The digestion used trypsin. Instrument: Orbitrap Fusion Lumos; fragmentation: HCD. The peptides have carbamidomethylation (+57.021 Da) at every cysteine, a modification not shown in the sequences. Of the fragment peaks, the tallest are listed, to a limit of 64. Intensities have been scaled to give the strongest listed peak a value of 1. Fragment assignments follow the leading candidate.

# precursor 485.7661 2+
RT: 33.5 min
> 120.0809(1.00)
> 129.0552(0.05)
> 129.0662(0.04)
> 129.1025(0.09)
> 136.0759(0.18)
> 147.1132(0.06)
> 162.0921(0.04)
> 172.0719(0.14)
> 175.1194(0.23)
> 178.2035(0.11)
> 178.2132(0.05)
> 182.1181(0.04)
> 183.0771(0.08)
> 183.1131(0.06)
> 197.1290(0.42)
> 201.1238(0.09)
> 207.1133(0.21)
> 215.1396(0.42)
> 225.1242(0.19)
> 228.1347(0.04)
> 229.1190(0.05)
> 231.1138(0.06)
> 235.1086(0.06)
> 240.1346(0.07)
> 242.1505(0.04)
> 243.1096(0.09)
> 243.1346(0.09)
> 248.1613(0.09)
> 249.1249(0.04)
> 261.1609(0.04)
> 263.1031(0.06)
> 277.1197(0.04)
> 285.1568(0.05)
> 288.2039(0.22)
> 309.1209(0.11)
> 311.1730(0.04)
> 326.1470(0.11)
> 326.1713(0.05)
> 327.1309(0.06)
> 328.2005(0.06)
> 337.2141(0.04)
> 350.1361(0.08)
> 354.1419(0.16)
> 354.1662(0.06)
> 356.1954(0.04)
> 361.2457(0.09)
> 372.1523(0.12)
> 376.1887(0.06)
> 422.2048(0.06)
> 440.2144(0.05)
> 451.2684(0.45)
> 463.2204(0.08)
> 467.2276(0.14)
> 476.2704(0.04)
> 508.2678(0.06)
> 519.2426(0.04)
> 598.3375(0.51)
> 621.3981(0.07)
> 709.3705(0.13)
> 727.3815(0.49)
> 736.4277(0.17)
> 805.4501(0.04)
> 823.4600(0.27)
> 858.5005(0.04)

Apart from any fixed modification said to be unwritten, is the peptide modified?
None to report.

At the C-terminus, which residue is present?
Lysine, K.

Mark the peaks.
y1 +K: 147.1132
y2 +T: 248.1613
y3 +L: 361.2457
y5 +FL: 621.3981
y6 +D: 736.4277
y7 +S: 823.4600
b2 +FS: 235.1086
b3 +D: 350.1361
y1-H2O: 129.1025
y7-H2O: 805.4501
a2: 207.1133
int(DFL): 376.1887
int(SDFL): 463.2204
F immonium: 120.0809

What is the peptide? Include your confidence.
FSDFLLTK
Chance of being right: 99%